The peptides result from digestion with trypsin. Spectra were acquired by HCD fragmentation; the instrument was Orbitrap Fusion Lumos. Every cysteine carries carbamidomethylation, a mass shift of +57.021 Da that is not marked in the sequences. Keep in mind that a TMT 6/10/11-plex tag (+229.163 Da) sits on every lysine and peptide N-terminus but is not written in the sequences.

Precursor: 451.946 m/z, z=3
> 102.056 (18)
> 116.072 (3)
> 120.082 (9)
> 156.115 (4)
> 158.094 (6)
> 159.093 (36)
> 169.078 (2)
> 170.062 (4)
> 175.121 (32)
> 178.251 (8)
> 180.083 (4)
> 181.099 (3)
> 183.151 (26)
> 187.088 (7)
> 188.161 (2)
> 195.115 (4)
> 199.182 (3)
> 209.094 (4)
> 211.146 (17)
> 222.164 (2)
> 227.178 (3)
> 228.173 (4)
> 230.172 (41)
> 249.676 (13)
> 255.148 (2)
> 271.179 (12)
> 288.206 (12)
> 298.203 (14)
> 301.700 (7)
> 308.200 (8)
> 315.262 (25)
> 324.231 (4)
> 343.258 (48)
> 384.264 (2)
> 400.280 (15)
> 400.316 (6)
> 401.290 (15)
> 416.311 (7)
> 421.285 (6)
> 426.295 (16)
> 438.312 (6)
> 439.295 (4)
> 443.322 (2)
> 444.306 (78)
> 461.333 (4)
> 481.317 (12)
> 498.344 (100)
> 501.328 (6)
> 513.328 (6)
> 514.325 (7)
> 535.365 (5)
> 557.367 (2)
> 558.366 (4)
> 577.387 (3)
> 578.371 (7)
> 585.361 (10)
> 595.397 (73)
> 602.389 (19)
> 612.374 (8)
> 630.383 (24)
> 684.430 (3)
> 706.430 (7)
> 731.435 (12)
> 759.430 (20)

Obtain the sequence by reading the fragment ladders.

Precursor at m/z 451.946 and 3+, hence neutral mass 1352.816 Da.

Starting from water plus a proton (19.018), the y series reads from the C-terminus:
y1 175.121: +156.103 = R
y2 288.206: +113.085 = L/I
y3 401.290: +113.084 = L/I
y4 498.344: +97.054 = P
y5 595.397: +97.053 = P
Interval from the last y ion to the full peptide (MH+): 758.43 = a stretch that the mass alone does not identify

For the b series, read from the N-terminus and start from a proton (1.007):
b1 343.258: +342.251 = L/I with the terminal +229.16
b2 444.306: +101.048 = T
b3 630.383: +186.077 = W
b4 759.430: +129.047 = E

The matching peptide is ITWEPPILR; 1352.802 Da is its calculated mass. Telling L from I takes more than these masses.

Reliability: 99%
Identified fragments: immonium E at 102.056; y1-17 at 158.094; immonium W at 159.093; y1 at 175.121; internal PI-28 at 183.151; internal PP at 195.115; internal IL-28 at 199.182; internal PI at 211.146; internal IL at 227.178; intact tag at 230.172; y4^2 at 249.676; y2-17 at 271.179; y2 at 288.206; y5^2 at 298.203; internal PPI at 308.200; a1 at 315.262; internal PIL at 324.231; b1 at 343.258; y3-17 at 384.264; y3 at 401.290; a2 at 416.311; internal PPIL at 421.285; b2-18 at 426.295; b2 at 444.306; y4-17 at 481.317; y4 at 498.344; y5-17 at 578.371; y5 at 595.397; a3 at 602.389; b3-18 at 612.374; b3 at 630.383; y6-18 at 706.430; a4 at 731.435; b4 at 759.430